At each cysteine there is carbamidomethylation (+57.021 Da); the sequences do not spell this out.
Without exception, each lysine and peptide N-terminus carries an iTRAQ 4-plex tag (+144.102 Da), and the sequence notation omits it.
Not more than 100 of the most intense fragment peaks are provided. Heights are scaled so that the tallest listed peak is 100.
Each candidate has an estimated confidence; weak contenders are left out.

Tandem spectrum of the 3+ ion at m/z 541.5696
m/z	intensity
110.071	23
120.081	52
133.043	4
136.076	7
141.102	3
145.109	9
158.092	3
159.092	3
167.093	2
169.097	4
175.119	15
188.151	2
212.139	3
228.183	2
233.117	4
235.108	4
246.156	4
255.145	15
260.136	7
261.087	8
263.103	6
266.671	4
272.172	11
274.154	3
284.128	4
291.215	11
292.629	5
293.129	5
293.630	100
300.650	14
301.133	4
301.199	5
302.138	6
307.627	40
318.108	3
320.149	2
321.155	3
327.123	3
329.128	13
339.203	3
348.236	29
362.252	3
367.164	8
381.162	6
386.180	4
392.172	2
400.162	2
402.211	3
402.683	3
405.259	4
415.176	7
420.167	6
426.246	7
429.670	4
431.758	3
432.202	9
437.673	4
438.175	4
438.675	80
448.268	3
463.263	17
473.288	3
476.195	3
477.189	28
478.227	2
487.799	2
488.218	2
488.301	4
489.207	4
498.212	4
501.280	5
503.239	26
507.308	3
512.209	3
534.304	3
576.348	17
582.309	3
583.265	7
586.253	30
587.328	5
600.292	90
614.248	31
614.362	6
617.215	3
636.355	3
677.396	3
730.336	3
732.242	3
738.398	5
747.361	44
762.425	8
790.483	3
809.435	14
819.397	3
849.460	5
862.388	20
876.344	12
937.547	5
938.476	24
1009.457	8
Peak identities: 110.07 (H immonium); 120.08 (F immonium); 133.04 (C(cam) immonium); 141.10 (internal-PA-28); 145.11 (tag ion); 158.09 (y1-17); 169.10 (internal-PA); 175.12 (y1); 235.11 (internal-FD-28); 255.15 (y2-17); 260.14 (b1); 263.10 (internal-FD); 272.17 (y2); 300.65 (y5(2+)); 307.63 (b4(2+)); 329.13 (internal-PAC); 381.16 (b5(2+)); 392.17 (a2); 400.16 (internal-HFD); 415.18 (y3-17); 420.17 (b2); 429.67 (b6-18(2+)); 432.20 (y3); 438.68 (b6(2+)); 476.20 (internal-FPAC); 477.19 (b3); 503.24 (y4); 512.21 (b7(2+)); 583.27 (y5-17); 586.25 (a4); 600.29 (y5); 614.25 (b4); 730.34 (y6-17); 747.36 (y6); 862.39 (y7); 876.34 (b6); 1009.46 (y8)
Matches: {"DCGHFDFPACPR": "99%"}
Calculated mass: 1621.6888 Da; Taxon: Mus musculus; Observed mass: 1621.687 Da; Cleavage: one end was not made by the enzyme

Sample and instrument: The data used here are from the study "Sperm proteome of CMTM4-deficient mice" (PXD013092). The specimen is from Mus musculus. The sample: material: sperm; itraq mix: Cmtm4 knockout and wild type. Proteins were subjected to digestion with trypsin. The instrument was Q Exactive.